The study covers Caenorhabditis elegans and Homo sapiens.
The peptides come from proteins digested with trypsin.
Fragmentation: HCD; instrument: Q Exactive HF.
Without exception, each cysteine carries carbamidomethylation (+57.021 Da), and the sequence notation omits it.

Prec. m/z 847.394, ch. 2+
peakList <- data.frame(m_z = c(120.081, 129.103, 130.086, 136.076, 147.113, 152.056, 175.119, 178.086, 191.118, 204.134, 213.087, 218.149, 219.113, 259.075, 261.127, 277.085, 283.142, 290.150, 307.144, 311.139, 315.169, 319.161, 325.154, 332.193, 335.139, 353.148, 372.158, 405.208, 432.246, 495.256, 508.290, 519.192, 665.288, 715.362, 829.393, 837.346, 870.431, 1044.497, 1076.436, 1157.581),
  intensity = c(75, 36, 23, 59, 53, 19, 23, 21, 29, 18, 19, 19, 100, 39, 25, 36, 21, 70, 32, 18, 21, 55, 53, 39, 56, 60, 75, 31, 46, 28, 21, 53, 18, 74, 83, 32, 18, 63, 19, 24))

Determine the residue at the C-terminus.
Lysine, symbol K.

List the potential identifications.
EM[Oxidation]LM[Oxidation]ISQNPADIGDK, probability 0.99

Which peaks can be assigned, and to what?
372.158 b3-H2O | 715.362 y7 | 1044.497 y10 | 319.161 y3 | 519.192 b4-H2O | 147.113 y1 | 432.246 y4 | 259.075 b2-H2O | 129.103 y1-H2O | 277.085 b2 | 1157.581 y11 | 130.086 y1-NH3 | 283.142 internal-NPA | 213.087 b2-CH4SO
Further peaks fit a co-eluting peptide: FAAYFQQGDMESNGK/2 at m/z 846.87, with 204.134 y2 | 219.113 b2 | 290.150 b3 | 405.208 y4 | 665.288 y6 | 837.346 y8